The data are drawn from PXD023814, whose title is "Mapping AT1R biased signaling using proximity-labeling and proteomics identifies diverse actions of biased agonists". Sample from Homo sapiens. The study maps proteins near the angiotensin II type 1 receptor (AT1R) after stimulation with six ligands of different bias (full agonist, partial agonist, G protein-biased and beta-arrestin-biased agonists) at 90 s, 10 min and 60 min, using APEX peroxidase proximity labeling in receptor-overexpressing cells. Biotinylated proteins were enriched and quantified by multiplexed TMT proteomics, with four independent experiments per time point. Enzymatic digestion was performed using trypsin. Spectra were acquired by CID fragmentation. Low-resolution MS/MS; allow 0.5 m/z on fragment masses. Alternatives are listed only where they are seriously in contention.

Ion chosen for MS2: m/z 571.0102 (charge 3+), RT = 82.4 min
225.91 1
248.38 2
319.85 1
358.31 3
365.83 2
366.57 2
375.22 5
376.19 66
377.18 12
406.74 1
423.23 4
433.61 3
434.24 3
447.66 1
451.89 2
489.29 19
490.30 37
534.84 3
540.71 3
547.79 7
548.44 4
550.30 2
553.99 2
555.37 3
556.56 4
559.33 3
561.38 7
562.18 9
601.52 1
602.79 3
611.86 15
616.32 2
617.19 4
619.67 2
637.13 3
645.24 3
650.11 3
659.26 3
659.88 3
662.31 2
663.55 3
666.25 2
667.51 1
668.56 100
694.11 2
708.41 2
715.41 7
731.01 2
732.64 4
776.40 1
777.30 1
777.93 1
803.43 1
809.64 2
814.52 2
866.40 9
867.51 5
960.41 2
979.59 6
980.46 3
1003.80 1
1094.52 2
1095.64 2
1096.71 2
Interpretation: [TMT6plex]-FALTFGLDQIK[TMT6plex], tentative; alternatively [TMT6plex]-FALTFGLDQLK[TMT6plex], tentative
I/L variants: identical fragment masses.
Observed mass: 1710.009 Da
Fragment annotation for the first candidate: 376.19 y1; 423.23 y5++; 489.29 y2; 490.30 b7++; 547.79 b8++; 561.38 b3; 602.79 b9-H2O++; 611.86 b9++; 668.56 b10++; 715.41 y4-NH3; 866.40 b6; 867.51 b6 M+1; 979.59 b7; 980.46 b7 M+1